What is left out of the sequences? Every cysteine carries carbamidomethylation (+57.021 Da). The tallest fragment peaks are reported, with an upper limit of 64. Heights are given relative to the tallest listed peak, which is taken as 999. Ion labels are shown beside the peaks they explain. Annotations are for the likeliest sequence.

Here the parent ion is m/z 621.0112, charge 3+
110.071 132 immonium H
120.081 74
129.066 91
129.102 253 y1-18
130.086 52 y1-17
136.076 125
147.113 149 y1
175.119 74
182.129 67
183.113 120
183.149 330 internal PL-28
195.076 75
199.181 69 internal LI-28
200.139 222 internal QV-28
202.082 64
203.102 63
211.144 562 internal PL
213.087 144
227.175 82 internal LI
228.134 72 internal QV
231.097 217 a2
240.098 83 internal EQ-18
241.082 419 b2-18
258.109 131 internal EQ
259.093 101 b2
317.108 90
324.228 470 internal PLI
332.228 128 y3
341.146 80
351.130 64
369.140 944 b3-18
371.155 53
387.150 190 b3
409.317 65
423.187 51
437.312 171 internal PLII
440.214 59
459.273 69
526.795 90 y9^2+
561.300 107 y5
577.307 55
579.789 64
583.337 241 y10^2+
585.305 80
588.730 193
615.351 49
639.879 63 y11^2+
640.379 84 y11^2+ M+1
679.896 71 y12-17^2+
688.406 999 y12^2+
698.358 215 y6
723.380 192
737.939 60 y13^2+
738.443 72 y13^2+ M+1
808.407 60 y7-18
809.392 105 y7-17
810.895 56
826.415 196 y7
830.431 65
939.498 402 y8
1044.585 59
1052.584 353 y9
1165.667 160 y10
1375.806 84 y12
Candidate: EEQVPLIIIQHNDGKK, probability 0.99
Mods: none; Elemental formula: C82H137N23O26; Calculated mass: 1860.0105 Da; Mass error: +0.7 ppm; Explained intensity: 78%; Bonds covered: 12 of 15; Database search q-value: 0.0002; Observed mass: 1860.012 Da; Order taken from the database: N12-D13, G14-K15

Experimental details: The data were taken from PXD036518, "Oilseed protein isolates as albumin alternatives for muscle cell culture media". Proteolysis was carried out with trypsin. MS instrument: Orbitrap Exploris 480 | fragmentation: HCD.